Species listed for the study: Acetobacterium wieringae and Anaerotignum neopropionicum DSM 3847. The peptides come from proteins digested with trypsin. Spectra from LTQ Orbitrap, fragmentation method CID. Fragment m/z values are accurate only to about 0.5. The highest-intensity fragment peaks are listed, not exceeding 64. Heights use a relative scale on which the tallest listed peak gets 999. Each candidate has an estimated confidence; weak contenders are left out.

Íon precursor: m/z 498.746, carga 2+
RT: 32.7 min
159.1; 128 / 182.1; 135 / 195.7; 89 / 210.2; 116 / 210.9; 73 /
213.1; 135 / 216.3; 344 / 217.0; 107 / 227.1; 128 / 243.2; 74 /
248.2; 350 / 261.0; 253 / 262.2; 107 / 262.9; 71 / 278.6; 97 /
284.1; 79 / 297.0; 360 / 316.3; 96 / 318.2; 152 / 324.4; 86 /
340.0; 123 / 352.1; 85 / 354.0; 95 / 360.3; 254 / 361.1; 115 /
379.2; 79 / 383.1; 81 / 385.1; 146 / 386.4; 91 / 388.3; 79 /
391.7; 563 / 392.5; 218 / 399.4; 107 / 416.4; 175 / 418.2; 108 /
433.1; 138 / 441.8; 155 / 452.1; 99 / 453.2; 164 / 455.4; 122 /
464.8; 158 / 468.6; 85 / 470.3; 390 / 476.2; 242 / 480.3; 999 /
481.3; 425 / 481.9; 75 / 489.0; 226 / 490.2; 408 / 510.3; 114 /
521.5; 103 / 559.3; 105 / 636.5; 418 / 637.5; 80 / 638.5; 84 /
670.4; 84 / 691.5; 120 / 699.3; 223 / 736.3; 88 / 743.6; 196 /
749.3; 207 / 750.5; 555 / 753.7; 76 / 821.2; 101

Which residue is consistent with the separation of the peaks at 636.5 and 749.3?
The distance between the peaks is 112.8, which fits the residue mass of leucine or isoleucine (L/I), 113.1.

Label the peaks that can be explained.
y5 636.5
y6 +L 749.3
y7^2+ +C(cam) 455.4
b2 +SC(cam) 248.2
b4 +LD 476.2
b6 +FL 736.3
y2-H2O 243.2
y5 13C 637.5

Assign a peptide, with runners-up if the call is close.
SC(cam)LDFLNK
Probability: 95%